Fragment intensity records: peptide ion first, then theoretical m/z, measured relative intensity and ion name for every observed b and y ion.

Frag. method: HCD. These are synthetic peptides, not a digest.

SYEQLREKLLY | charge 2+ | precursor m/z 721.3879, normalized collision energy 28
182.081	11	y1+
251.103	29	b2+
295.165	28	y2+
380.145	10	b3+
408.249	3	y3+
411.248	6	y6++
508.204	6	b4+
517.767	17	b8++
531.819	6	y8++
536.344	5	y4+
574.309	98	b9++
596.340	11	y9++
621.288	4	b5+
630.851	100	b10++
665.387	2	y5+
677.872	4	y10++
777.389	8	b6+
821.488	9	y6+
906.432	11	b7+
934.572	8	y7+
1034.526	37	b8+
1062.631	9	y8+
1147.611	34	b9+
1191.673	13	y9+
1260.695	3	b10+

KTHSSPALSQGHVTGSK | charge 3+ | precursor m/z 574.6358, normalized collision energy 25
147.113	13	y1+
230.150	26	b2+
291.166	11	y3+
314.674	10	y6++
343.185	8	y7++
355.185	14	b7++
367.209	11	b3+
392.214	25	y4+
407.214	26	y8++
411.727	62	b8++
450.730	53	y9++
454.241	6	b4+
455.243	38	b9++
491.282	11	y5+
507.272	19	y10++
519.272	31	b10++
541.273	8	b5+
547.783	19	b11++
591.317	23	y12++
616.313	25	b12++
628.341	16	y6+
634.833	20	y13++
665.847	20	b13++
678.349	39	y14++
685.363	62	y7+
709.363	25	b7+
716.371	14	b14++
744.881	9	b15++
746.879	97	y15++
788.397	54	b16++
797.403	100	y16++
813.421	22	y8+
822.447	19	b8+
900.453	44	y9+
909.479	13	b9+
1013.537	8	y10+

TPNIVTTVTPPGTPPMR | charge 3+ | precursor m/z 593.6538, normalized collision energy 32
175.119	100	y1+
199.108	36	b2+
250.636	12	y4++
313.151	23	b3+
378.197	13	y7++
403.212	44	y3+
426.235	63	b4+
426.723	61	y8++
500.265	21	y4+
525.303	83	b5+
626.351	33	b6+
658.334	7	y6+
755.387	75	y7+
826.467	24	b8+
852.440	35	y8+
927.515	11	b9+
953.487	8	y9+

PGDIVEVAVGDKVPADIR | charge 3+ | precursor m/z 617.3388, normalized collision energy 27
155.081	11	b2+
175.119	5	y1+
270.108	29	b3+
286.164	6	y5++
288.203	100	y2+
335.698	3	y6++
383.193	25	b4+
399.745	5	y7++
457.259	1	y8++
474.267	1	y4+
482.261	14	b5+
485.769	5	y9++
535.304	5	y10++
570.822	7	y11++
571.320	62	y5+
590.814	2	b12++
611.304	19	b6+
620.356	11	y12++
640.348	17	b13++
670.388	13	y6+
684.878	24	y13++
710.372	14	b7+
734.412	43	y14++
781.409	13	b8+
781.907	30	b16++
790.954	13	y15++
798.483	6	y7+
848.467	21	y16++
876.978	49	y17++
880.477	8	b9+
913.510	2	y8+
970.532	11	y9+
1052.526	3	b11+
1069.600	3	y10+
1140.637	2	y11+
1180.621	6	b12+
1279.689	7	b13+

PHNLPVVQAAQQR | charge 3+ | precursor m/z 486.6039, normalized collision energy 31
175.119	10	y1+
235.119	15	b2+
251.640	2	y4++
280.153	32	b5++
287.159	2	y5++
303.178	9	y2+
329.687	9	b6++
349.162	13	b3+
379.221	8	b7++
431.236	22	y3+
443.251	7	b8++
462.246	75	b4+
478.769	3	b9++
498.783	2	y9++
502.273	63	y4+
559.299	13	b5+
573.310	100	y5+
658.367	93	b6+
701.369	83	y6+
757.436	23	b7+
800.437	24	y7+
885.494	4	b8+

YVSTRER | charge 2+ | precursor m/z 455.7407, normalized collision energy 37
175.119	100	y1+
263.139	19	b2+
304.162	16	y2+
304.164	16	b5++
324.675	23	y5++
374.209	40	y6++
607.320	23	b5+
648.342	52	y5+
736.362	12	b6+
747.411	13	y6+

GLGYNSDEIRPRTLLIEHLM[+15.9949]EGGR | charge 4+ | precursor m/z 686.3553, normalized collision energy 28
171.113	35	b2+
175.119	12	y1+
228.134	12	b3+
289.162	10	y3+
339.666	23	y6++
408.195	16	y7++
418.204	14	y4+
505.241	7	b5+
514.280	9	y13+++
565.240	35	y5+
636.360	19	y16+++
643.346	7	b17+++
678.324	57	y6+
679.374	35	y17+++
679.844	9	b12++
689.032	42	b18+++
717.716	51	y18+++
726.727	11	b19+++
775.739	15	b20+++
784.741	25	y20+++
837.760	10	b22+++
839.096	18	y21+++
858.103	100	y22+++
964.515	45	b17++
1033.045	25	b18++

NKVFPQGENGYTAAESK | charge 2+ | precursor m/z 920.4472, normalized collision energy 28
234.145	11	y2+
243.145	34	b2+
342.214	43	b3+
489.282	53	b4+
676.310	21	y13++
749.844	14	y14++
1069.480	10	y10+
1126.501	11	y11+
1351.612	100	y13+
1498.681	63	y14+
1597.749	16	y15+

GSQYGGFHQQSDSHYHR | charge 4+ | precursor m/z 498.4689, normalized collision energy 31
145.061	14	b2+
175.119	19	y1+
238.124	1	y3++
273.119	5	b3+
306.654	11	y4++
312.178	14	y2+
350.170	47	y5++
407.683	2	y6++
432.194	16	y10+++
436.183	2	b4+
475.241	30	y3+
481.217	10	y11+++
500.224	15	y12+++
515.228	5	y8++
519.231	100	y13+++
573.585	80	y14+++
579.258	13	y9++
612.300	6	y4+
647.787	18	y10++
697.294	5	b7+
699.332	11	y5+
749.832	6	y12++
778.343	21	y13++
814.359	4	y6+
859.875	2	y14++
901.391	4	y7+
1029.450	3	y8+
1157.508	1	y9+

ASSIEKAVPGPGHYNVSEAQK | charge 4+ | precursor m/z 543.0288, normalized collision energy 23
147.113	2	y1+
159.076	8	b2+
246.108	1	b3+
308.669	1	b6++
344.187	3	b7++
346.208	1	y3+
393.721	6	b8++
410.535	1	y11+++
461.893	73	y13+++
494.916	1	y14+++
536.611	2	b16+++
538.262	8	y9++
561.293	1	y16+++
562.283	3	y5+
604.308	5	y17+++
615.299	7	y11++
616.325	4	b13++
616.330	4	b6+
632.315	2	b19+++
642.002	5	y18+++
643.810	8	y12++
671.013	34	y19+++
687.367	24	b7+
692.336	100	y13++
700.024	7	y20+++
786.436	15	b8+

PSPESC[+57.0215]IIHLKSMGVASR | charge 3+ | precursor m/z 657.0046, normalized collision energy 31
175.119	12	y1+
185.092	44	b2+
333.188	2	y3+
489.278	10	y5+
543.298	15	y10++
599.840	12	y11++
620.318	7	y6+
656.382	3	y12++
707.350	28	y7+
736.397	11	y13++
779.913	46	y14++
835.445	34	y8+
844.435	27	y15++
892.961	100	y16++
936.477	28	y17++
948.530	14	y9+
1085.588	16	y10+
1198.672	7	y11+

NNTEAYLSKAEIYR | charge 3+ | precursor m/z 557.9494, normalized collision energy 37
175.119	28	y1+
229.093	21	b2+
326.177	1	y5++
330.141	3	b3+
338.182	14	y2+
390.224	14	y6++
433.740	23	y7++
451.266	30	y3+
490.282	23	y8++
530.221	1	b5+
571.814	22	y9++
580.309	39	y4+
607.332	21	y10++
651.346	100	y5+
667.833	1	b12++
671.854	6	y11++
722.378	5	y12++
779.441	31	y6+
866.473	87	y7+
979.557	38	y8+
1142.620	13	y9+
1213.658	9	y10+
1342.700	1	y11+

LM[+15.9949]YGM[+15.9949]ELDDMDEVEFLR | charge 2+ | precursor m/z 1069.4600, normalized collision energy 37
175.119	84	y1+
261.127	83	b2+
288.203	14	y2+
435.271	73	y3+
481.212	10	b4+
564.314	54	y4+
663.382	52	y5+
792.425	100	y6+
907.452	45	y7+
1038.492	87	y8+
1153.519	71	y9+
1268.546	89	y10+
1381.630	55	y11+
1510.673	11	y12+

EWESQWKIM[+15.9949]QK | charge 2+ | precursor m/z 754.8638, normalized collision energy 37
147.113	40	y1+
275.171	32	y2+
316.129	68	b2+
422.207	100	y3+
425.236	9	y6++
445.172	19	b3+
532.204	8	b4+
532.781	9	y8++
535.291	66	y4+
597.303	5	y9++
660.262	6	b5+
663.386	51	y5+
846.342	7	b6+
849.465	44	y6+
977.524	6	y7+
1064.556	26	y8+
1087.521	6	b8+
1193.598	15	y9+